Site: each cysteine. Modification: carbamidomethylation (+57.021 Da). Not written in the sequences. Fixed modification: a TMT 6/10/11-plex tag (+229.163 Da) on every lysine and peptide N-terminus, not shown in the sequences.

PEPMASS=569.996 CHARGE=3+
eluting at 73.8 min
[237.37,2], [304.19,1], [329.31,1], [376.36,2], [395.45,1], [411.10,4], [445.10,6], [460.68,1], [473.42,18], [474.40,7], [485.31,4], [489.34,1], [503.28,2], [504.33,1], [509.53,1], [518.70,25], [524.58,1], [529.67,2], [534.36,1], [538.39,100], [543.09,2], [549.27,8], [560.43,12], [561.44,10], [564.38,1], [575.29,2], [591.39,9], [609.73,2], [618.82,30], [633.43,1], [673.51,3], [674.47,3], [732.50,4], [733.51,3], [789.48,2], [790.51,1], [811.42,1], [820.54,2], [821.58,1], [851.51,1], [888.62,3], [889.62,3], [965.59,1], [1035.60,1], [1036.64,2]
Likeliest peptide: SGSTAVGVM[Oxidation]ISPK - near certain
Mods: oxidation on M9
Share of listed intensity explained: 74%
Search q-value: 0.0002
Protein: Protein phosphatase 1B (PPM1B, O75688)
Position in protein: 130-142
Taxon: Homo sapiens
Precursor neutral mass: 1706.966 Da
Order not fixed by the main ion series: S1-A5, P12-K13
Interpreted peaks: y2 473.42 | y3 560.43 | y4 673.51 | y5++ 411.10 | y8++ 538.39 | b6 732.50 | b7 789.48 | b8 888.62 | b8++ 445.10 | b9 1035.60 | b9++ 518.70 | b11++ 618.82 | y2 isotope 474.40

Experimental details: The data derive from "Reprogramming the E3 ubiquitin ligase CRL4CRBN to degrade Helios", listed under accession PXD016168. organism=Homo sapiens. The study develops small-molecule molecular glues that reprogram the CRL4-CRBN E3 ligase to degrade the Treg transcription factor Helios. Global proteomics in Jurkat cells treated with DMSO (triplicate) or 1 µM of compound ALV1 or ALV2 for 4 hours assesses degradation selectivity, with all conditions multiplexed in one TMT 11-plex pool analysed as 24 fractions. The sample: run type: fraction series; strain: Jurkat; material: cells; health: T-cell acute lymphoblastic leukemia cell line; time: 4 hours; tmt channels: vehicle (DMSO) x3, ALV1 1 µM, ALV2 1 µM; fraction: 20. Enzyme: trypsin. Spectra were acquired by CID fragmentation; the instrument was Orbitrap Fusion Lumos. Fragment tolerance: 0.5 m/z.